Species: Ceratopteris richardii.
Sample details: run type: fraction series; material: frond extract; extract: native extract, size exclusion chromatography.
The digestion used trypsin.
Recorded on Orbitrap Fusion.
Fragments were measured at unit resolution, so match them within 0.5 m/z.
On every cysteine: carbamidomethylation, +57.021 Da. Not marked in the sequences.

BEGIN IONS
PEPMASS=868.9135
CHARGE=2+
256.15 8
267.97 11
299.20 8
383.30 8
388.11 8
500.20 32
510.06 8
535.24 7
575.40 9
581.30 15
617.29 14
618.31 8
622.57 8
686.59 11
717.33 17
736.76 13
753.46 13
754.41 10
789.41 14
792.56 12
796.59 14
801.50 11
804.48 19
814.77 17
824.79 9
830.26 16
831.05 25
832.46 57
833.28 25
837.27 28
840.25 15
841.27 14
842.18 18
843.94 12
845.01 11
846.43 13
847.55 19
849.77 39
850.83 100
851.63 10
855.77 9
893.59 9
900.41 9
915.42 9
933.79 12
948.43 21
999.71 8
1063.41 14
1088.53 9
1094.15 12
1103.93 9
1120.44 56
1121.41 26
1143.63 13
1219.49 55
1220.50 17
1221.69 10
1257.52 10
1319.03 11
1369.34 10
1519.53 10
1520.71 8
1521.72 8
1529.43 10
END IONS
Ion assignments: 575.40 -> y5; 804.48 -> y7; 948.43 -> y9; 1063.41 -> y10; 1120.44 -> y11; 1219.49 -> y12; 717.33 -> y14^2; 617.29 -> b6; 789.41 -> b8; 846.43 -> b9; 1519.53 -> b15; 299.20 -> y3-H2O; 500.20 -> b5-H2O; 915.42 -> b10-H2O; 1121.41 -> y11 isotope; 1220.50 -> y12 isotope; 1520.71 -> b15 isotope
Candidate: DSTTIVGDGSTQEEVAK
How sure: 99%
Alternatives: none close
Molecular formula: C70H117N19O32; Theoretical neutral mass: 1735.8112 Da; Matched intensity: 32%; Protein match: Uncharacterized protein (KP509_34G041900, A0A8T2QKR7); Residues: 396-412; Neutral mass: 1735.812 Da